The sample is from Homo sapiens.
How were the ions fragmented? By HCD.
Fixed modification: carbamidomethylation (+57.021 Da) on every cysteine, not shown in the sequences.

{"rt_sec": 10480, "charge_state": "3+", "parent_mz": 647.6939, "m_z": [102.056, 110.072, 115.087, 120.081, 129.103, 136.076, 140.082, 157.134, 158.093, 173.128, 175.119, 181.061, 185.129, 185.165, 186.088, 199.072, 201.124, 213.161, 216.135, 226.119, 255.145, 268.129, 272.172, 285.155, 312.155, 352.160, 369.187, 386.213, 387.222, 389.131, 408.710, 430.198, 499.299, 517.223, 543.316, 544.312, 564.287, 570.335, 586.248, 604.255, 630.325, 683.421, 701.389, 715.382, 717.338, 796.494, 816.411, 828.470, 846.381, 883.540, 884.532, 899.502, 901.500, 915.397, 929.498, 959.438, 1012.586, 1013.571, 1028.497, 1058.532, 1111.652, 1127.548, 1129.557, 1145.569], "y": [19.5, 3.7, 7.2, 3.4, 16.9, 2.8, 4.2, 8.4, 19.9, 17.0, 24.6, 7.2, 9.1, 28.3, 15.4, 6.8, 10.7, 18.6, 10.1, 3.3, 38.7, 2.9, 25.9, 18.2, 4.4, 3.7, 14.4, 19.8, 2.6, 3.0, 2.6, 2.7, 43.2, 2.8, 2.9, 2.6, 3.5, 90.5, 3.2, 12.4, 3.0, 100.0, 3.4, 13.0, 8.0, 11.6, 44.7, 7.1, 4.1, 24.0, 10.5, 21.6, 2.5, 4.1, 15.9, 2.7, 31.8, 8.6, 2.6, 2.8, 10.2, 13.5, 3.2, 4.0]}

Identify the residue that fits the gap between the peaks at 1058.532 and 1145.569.
Gap 87.037: serine (S), residue mass 87.032.

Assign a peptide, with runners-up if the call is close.
VLSKDSADIESILALNPR
Est. probability: 99%

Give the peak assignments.
175.119  y1
272.172  y2
386.213  y3
499.299  y4
570.335  y5
683.421  y6
796.494  y7
883.540  y8
1012.586  y9
213.161  b2
543.316  b5
701.389  b7
816.411  b8
408.710  b8²⁺
929.498  b9
1058.532  b10
1145.569  b11
158.093  y1-NH3
255.145  y2-NH3
369.187  y3-NH3
1127.548  b11-H2O
564.287  b11-H2O²⁺
185.165  a2
901.500  a9
157.134  LA-CO internal
173.128  LS-CO internal
185.129  LA internal
201.124  LS internal
216.135  SK internal
389.131  DSAD internal
102.056  immonium E

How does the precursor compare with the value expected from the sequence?
The error is +1.0 ppm relative to the theoretical m/z of 647.6932.

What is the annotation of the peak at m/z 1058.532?
m/z 1058.532 is labelled b10, which refers to the first 10 residues (VLSKDSADIE), charge 1+.